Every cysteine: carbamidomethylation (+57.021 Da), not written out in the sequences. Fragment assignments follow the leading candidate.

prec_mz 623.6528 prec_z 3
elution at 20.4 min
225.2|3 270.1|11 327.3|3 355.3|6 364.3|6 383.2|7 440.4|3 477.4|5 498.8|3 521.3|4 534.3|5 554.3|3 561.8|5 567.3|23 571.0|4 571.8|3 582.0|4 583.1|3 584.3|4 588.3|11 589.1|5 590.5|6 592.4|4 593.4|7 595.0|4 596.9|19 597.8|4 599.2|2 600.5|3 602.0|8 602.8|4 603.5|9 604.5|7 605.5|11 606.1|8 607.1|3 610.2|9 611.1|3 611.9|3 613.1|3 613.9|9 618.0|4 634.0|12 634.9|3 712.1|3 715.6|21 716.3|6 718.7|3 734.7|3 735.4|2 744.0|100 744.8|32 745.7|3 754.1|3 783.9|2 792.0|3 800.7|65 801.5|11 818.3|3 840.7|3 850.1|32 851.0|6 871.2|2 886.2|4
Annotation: 270.1 b3, 383.2 b4, 440.4 b5, 521.3 y4, 567.3 y16^3, 592.4 y5, 603.5 b6, 605.5 y11^2, 634.0 y12^2, 715.6 y13^2, 744.0 y14^2, 800.7 y15^2 or y7, 850.1 y16^2
What it could be:
  VAVIGYGSQGHAHALNM[+15.9949]K 0.99
Modifications: oxidation on M17; Formula: C81H129N25O24S; Calculated monoisotopic mass: 1867.9363 Da; Intensity explained: 52%; Protein match: Ketol-acid reductoisomerase (NADP(+)) (ilvC, A0A0U3G7G1); Residues: 20-37; Protein's organism: Eubacterium limosum

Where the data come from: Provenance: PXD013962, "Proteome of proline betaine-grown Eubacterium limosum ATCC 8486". This sample is of Eubacterium limosum origin. Recorded for this sample: strain: ATCC 8486; material: cells; medium: defined medium with 50 mM proline betaine; treatment: growth substrate proline betaine. The digest was prepared with trypsin. Acquisition instrument: Orbitrap Fusion. Fragments were measured at unit resolution, so match them within 0.5 m/z.